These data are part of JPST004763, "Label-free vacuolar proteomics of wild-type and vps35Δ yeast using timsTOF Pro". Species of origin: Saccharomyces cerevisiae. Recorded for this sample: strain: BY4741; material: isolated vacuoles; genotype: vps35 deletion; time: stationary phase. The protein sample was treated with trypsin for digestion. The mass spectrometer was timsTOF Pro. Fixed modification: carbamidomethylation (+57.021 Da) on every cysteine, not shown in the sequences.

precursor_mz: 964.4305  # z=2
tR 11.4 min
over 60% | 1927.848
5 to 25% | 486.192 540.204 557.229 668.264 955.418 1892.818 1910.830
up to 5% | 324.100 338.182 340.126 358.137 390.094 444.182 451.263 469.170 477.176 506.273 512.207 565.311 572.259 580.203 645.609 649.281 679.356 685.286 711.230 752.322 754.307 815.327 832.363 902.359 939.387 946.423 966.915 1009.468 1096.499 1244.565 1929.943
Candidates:
1) QNDQAQFSDTNNNIYR, very high
Modifications: none
Formula: C79H118N26O31
Monoisotopic mass: 1926.8456 Da
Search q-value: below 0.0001
Protein match: Nitrogen permease regulator 3 (NPR3, P38742)
Order taken from the database: Q1-D3, D9-N11, Y15-R16
Fragment ions:
y2 338.18
y3 451.26
y4 565.31
y5 679.36
y8 1009.47
y9 1096.50
b3 358.14
b4 486.19
b5 557.23
b6 685.29
b7 832.36
b3-H2O 340.13
b4-NH3 469.17
b5-NH3 540.20
b6-NH3 668.26
b7-NH3 815.33
b8-NH3 902.36
prec-H2O 2+ 955.42
prec 1927.85
internal TNNN 444.18